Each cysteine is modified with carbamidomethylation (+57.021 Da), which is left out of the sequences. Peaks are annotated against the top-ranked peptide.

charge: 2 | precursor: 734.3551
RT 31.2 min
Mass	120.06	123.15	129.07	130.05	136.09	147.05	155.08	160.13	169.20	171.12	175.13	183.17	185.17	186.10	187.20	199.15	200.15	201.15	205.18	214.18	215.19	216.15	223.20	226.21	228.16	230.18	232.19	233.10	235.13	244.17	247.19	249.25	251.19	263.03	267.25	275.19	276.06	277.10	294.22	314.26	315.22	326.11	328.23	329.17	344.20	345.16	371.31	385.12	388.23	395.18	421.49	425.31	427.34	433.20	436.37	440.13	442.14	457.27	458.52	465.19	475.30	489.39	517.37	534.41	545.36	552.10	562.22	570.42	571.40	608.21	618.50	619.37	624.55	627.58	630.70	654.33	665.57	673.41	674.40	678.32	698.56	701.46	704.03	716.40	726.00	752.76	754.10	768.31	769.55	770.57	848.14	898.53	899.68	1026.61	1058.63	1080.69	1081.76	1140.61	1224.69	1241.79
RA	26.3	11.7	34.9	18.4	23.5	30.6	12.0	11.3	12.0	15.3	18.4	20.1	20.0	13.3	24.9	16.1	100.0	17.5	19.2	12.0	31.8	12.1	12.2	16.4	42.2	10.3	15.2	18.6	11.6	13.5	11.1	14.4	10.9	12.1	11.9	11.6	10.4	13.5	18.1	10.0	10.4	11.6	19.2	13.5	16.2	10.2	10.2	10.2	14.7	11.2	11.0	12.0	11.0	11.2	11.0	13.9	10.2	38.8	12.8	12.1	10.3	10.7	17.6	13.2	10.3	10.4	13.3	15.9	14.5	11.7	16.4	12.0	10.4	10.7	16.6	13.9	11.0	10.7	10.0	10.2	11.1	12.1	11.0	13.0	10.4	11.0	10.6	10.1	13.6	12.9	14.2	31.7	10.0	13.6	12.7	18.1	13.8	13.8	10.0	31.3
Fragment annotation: 147.05: y1; 275.19: y3; 388.23: y4; 517.37: y5; 701.46: y7; 618.50: y11++; 233.10: b2; 129.07: y1-H2O; 200.15: y2-H2O; 371.31: y4-NH3; 215.19: b2-H2O; 328.23: b3-H2O; 205.18: a2
Top candidate: MTICNM[Oxidation]AIEIGAK
Conf.: near certain
PTMs: oxidation on M6 | Calculated monoisotopic mass: 1466.6931 Da | Error: +1.7 ppm | Bonds covered: 6 of 12 | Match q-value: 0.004 | Stretches of unproven order: M1-T2, I3-M6, A7-I8, G11-A12

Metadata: The biological material was derived from Buchnera aphidicola str. APS (Acyrthosiphon pisum). Sample conditions: strain: APS (symbiont of Acyrthosiphon pisum); material: Buchnera cells isolated from pea aphids; host: Acyrthosiphon pisum line LSR1, 4th instar. Enzymatic digestion was performed using trypsin. Spectra from Orbitrap Fusion. The fragment scans are low resolution (about ±0.5 m/z).